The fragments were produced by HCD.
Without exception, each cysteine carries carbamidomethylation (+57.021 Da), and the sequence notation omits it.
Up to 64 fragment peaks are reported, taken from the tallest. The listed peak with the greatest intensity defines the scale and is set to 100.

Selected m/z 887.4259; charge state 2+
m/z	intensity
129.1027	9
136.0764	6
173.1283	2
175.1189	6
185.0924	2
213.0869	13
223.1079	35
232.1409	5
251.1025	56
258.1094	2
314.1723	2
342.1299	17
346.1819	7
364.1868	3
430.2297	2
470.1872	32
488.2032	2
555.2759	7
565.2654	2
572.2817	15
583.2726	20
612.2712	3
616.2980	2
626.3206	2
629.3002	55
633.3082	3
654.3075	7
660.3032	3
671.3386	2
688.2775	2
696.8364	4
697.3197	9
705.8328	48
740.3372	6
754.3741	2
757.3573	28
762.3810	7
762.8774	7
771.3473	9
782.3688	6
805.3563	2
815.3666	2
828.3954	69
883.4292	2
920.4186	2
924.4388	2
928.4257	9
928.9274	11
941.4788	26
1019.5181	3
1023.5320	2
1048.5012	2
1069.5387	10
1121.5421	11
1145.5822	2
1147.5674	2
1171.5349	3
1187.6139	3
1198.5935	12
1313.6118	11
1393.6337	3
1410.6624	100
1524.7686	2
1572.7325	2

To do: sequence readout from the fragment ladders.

The neutral mass of the precursor (m/z 887.4259, 2+) is 1772.837 Da.

y series, C-terminal end first, starting from the mass of water plus a proton (19.018):
y1 175.1189: +156.1011 = R
y2 232.1409: +57.0220 = G
y3 346.1819: +114.0410 = N
y5 572.2817: +226.0998 = maybe E + P; order not shown
y6 629.3002: +57.0185 = G
y7 757.3573: +128.0571 = Q
y8 828.3954: +71.0381 = A
y9 941.4788: +113.0834 = L/I
y10 1069.5387: +128.0599 = Q
y11 1198.5935: +129.0548 = E
y12 1313.6118: +115.0183 = D
y13 1410.6624: +97.0506 = P
From the final y ion to the whole peptide (MH+): 363.18 = an unresolved gap

From a start of one proton (1.007), the b ions read from the N-terminal end:
b2 251.1025: +250.0952 = maybe S + Y; order not shown
b3 364.1868: +113.0843 = L/I

Sequence with mass gaps: [gap 250.0952]LPDEQLAQG[gap 226.0998]NGR. I and L are not distinguished.

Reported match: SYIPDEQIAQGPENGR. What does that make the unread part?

250.0952 Da is SY, whose residues add up to 250.095.
226.0998 Da is PE, whose residues add up to 226.095.
The whole peptide comes to 1772.833 Da, against 1772.837 measured.

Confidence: near certain, 99%
Identified fragments:
m/z 175.1189: y1
m/z 232.1409: y2
m/z 346.1819: y3
m/z 572.2817: y5
m/z 629.3002: y6
m/z 757.3573: y7
m/z 828.3954: y8
m/z 941.4788: y9
m/z 1069.5387: y10
m/z 1198.5935: y11
m/z 1313.6118: y12
m/z 1410.6624: y13
m/z 705.8328: y13²⁺
m/z 762.3810: y14²⁺
m/z 251.1025: b2
m/z 364.1868: b3
m/z 612.2712: y6-NH3
m/z 740.3372: y7-NH3
m/z 1393.6337: y13-NH3
m/z 696.8364: y13-H2O²⁺
m/z 697.3197: y13-NH3²⁺
m/z 223.1079: a2
m/z 185.0924: int. PD-CO
m/z 213.0869: int. PD
m/z 258.1094: int. EQ
m/z 342.1299: int. PDE
m/z 470.1872: int. PDEQ
m/z 583.2726: int. PDEQI
m/z 654.3075: int. PDEQIA
m/z 136.0764: Imm-Y
m/z 762.8774: y14²⁺+i